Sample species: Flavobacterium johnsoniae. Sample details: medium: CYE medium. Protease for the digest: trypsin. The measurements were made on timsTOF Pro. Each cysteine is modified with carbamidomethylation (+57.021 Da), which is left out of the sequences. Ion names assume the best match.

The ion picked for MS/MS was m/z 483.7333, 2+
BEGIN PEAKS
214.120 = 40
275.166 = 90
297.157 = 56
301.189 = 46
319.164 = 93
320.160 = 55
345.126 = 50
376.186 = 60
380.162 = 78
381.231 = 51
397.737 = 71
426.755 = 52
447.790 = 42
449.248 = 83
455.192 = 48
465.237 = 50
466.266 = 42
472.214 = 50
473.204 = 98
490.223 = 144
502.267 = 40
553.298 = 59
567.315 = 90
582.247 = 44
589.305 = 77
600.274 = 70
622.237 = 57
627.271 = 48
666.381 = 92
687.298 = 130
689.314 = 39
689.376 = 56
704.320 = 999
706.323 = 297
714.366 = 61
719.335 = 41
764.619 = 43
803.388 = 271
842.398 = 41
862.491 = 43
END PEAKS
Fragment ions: 319.164 [y3+]; 376.186 [y4+]; 490.223 [y5+]; 589.305 [y6+]; 704.320 [y7+]; 803.388 [y8+]; 472.214 [y5-H2O+]; 473.204 [y5-NH3+]; 687.298 [y7-NH3+]; 214.120 [VN internal]
Proposed peptide: YVDVNGDGK
Posterior probability: 99%
Modifications: none
Chemical formula: C41H63N11O16
Calculated mass: 965.4454 Da
Protein match: TonB-linked outer membrane protein, SusC/RagA family (SAMN05444388_102529, A0A1M5JH18)
Position in protein: 871-879
Order not fixed by the main ion series: D7-K9